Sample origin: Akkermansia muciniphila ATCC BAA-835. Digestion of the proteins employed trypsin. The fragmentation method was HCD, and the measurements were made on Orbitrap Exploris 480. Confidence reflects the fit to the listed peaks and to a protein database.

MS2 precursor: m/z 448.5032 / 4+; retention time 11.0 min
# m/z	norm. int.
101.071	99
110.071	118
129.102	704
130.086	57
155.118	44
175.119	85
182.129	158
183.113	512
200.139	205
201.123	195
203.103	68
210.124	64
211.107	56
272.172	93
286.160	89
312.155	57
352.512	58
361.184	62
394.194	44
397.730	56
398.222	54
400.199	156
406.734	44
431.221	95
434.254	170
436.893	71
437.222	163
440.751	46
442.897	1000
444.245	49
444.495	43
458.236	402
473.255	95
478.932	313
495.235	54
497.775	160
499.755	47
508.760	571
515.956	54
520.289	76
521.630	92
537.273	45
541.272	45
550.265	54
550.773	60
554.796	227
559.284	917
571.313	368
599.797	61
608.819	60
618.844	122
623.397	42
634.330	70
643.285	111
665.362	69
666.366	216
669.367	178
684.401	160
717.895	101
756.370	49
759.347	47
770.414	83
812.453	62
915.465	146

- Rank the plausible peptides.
  1) DLKPTKNGQTYTIRR	very strong, 99%

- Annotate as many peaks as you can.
  478.932 is y12^3+ | 554.796 is y9^2+ | 201.123 is a2 | 669.367 is y11^2+ | 497.775 is y8^2+ | 618.844 is y10^2+ | 717.895 is y12^2+ | 101.071 is imm(Q) | 521.630 is y13^3+ | 175.119 is y1 | 211.107 is b2-H2O | 444.245 is prec-NH3^4+ | 444.495 is prec-NH3^4+ iso1
Another precursor seems to contribute: QVTTCQLHMRK, 3+, precursor 448.90. Ions: 434.254 is y3 | 571.313 is y4 | 684.401 is y5 | 812.453 is y6 | 915.465 is y7